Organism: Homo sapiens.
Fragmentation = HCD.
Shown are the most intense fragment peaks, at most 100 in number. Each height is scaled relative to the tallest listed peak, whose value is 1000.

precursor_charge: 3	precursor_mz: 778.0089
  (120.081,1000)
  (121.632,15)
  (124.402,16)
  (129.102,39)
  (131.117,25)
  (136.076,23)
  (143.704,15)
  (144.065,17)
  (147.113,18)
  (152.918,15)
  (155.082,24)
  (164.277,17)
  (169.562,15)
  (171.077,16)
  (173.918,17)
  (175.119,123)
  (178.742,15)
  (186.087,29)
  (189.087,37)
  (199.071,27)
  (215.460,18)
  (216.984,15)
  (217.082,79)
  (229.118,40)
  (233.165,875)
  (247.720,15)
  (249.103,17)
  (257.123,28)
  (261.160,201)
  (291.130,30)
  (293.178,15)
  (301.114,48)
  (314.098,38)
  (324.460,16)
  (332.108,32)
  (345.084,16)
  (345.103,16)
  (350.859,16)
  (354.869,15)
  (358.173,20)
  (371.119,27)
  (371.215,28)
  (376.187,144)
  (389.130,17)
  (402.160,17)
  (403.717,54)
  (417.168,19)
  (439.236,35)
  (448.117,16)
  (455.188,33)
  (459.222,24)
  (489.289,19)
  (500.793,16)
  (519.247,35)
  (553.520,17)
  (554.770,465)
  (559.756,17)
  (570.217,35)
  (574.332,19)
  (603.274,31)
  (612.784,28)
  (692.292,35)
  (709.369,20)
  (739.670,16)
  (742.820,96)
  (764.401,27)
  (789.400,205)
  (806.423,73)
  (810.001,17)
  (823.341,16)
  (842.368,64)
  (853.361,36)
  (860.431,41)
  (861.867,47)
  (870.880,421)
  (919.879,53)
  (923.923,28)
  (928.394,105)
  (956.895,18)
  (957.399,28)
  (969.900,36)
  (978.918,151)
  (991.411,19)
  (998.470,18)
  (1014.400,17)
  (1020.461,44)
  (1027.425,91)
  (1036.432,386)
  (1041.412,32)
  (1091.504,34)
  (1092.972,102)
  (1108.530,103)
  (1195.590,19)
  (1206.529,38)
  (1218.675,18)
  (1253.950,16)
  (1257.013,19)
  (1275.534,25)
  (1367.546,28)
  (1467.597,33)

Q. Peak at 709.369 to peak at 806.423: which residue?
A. The step is 97.054; proline (P) has residue mass 97.053 and matches it.

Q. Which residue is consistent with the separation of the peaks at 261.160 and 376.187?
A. The peaks are 115.027 apart, matching aspartate (D) with residue mass 115.027.

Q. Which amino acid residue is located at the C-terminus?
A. R, arginine.

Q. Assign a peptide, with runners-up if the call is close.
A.
1) FLDTDGQATC[Carbamidomethyl]DAC[Carbamidomethyl]APGYTGRR (very high, 99%)

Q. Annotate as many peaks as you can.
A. 175.12 -> y1; 489.29 -> y4; 709.37 -> y6; 806.42 -> y7; 403.72 -> y7²⁺; 439.24 -> y8²⁺; 519.25 -> y9²⁺; 1108.53 -> y10; 554.77 -> y10²⁺; 692.29 -> y12²⁺; 742.82 -> y13²⁺; 842.37 -> y15²⁺; 870.88 -> y16²⁺; 928.39 -> y17²⁺; 978.92 -> y18²⁺; 1036.43 -> y19²⁺; 1092.97 -> y20²⁺; 261.16 -> b2; 376.19 -> b3; 371.22 -> y3-NH3; 789.40 -> y7-NH3; 860.43 -> y8-NH3; 1020.46 -> y9-NH3; 1091.50 -> y10-NH3; 1206.53 -> y11-NH3; 603.27 -> y11-H2O²⁺; 1467.60 -> y13-NH3; 919.88 -> y17-NH3²⁺; 1027.43 -> y19-H2O²⁺; 358.17 -> b3-H2O; 459.22 -> b4-H2O; 233.17 -> a2; 155.08 -> internal-PG; 186.09 -> internal-GQ; 189.09 -> internal-DT-CO; 199.07 -> internal-DT-H2O; 217.08 -> internal-DT; 229.12 -> internal-LD; 257.12 -> internal-GQA; 301.11 -> internal-DGQ; 314.10 -> internal-DTD-H2O; 332.11 -> internal-DTD; 389.13 -> internal-DTDG; 402.16 -> internal-TDGQ; 120.08 -> immonium F; 136.08 -> immonium Y

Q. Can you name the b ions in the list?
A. b2 and b3.

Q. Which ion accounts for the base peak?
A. The m/z 120.081 peak is immonium F, meaning the immonium ion of phenylalanine.

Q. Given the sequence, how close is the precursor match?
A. Since the calculated m/z is 778.0076, the error works out to +1.7 ppm.